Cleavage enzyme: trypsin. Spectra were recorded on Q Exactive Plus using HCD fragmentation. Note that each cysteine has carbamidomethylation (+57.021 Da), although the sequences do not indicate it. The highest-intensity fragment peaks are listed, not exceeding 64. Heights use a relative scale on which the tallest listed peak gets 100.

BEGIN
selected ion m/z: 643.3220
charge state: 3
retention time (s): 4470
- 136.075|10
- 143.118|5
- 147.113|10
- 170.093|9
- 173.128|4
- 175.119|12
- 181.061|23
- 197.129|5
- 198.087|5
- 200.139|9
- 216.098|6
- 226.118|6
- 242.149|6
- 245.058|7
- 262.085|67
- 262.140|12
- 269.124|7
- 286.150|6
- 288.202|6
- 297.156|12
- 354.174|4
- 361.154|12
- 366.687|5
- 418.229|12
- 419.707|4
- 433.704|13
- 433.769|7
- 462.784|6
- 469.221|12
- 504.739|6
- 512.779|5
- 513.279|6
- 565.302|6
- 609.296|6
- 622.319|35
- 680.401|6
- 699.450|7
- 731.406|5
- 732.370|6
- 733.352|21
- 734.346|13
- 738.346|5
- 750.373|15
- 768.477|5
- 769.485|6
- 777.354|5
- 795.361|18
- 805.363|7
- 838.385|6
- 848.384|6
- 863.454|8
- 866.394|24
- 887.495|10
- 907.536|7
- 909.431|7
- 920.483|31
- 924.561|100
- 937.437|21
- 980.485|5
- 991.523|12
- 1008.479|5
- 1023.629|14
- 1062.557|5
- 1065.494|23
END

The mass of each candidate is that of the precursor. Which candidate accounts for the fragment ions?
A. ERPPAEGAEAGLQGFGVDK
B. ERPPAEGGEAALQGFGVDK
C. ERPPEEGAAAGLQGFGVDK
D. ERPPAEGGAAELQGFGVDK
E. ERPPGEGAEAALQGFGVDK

C - ERPPEEGAAAGLQGFGVDK.

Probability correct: 0.99
Annotation: 147.113 = y1; 242.149 = int LQ; 262.140 = y2; 269.124 = b2-NH3; 286.150 = b2; 361.154 = b6-NH3^2; 366.687 = y7-H2O^2; 418.229 = y4; 433.704 = b8^2; 469.221 = b9^2; 504.739 = b10^2; 565.302 = y5; 609.296 = b5; 622.319 = y6; 732.370 = y7-H2O; 733.352 = y7-NH3; 738.346 = b6; 750.373 = y7; 777.354 = b7-H2O; 795.361 = b7; 848.384 = b8-H2O; 863.454 = y8; 866.394 = b8; 920.483 = y9; 937.437 = b9; 980.485 = a10; 991.523 = y10; 1008.479 = b10; 1062.557 = y11; 1065.494 = b11